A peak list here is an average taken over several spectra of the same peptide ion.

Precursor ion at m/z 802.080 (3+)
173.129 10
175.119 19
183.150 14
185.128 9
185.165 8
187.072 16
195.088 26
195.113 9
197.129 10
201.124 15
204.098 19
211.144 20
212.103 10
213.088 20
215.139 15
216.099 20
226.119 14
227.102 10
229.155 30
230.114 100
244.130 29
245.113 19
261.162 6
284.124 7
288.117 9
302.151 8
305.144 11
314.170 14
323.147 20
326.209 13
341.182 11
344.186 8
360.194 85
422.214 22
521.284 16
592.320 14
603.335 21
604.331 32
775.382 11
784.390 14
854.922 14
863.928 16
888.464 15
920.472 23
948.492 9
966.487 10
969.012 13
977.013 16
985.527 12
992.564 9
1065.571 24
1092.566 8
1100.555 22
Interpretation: GHQVVASSSLVPHNDPTLLFTNA (prob. 99%)
Modified residues: none
Molecular formula: C106H166N30O34
Calculated monoisotopic mass: 2403.2183 Da
Share of listed intensity explained: 28%
Backbone bonds with an ion: 11 of 22
Organism: Escherichia coli
Residues whose order the peaks leave open: G1-H2, S7-V11, P12-T17, N22-A23
Annotated peaks:
187.07: y2-NH3
195.09: b2
204.10: y2
288.12: y3-NH3
305.14: y3
323.15: b3
422.21: b4
521.28: b5
592.32: b6
854.92: b17-H2O(2+)
863.93: b17(2+)
920.47: b18(2+)
948.49: b10-H2O
977.01: b19(2+)
1065.57: b11
1092.57: b21-NH3(2+)

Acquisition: Organism(s): Escherichia coli. The spectra were recorded with HCD fragmentation.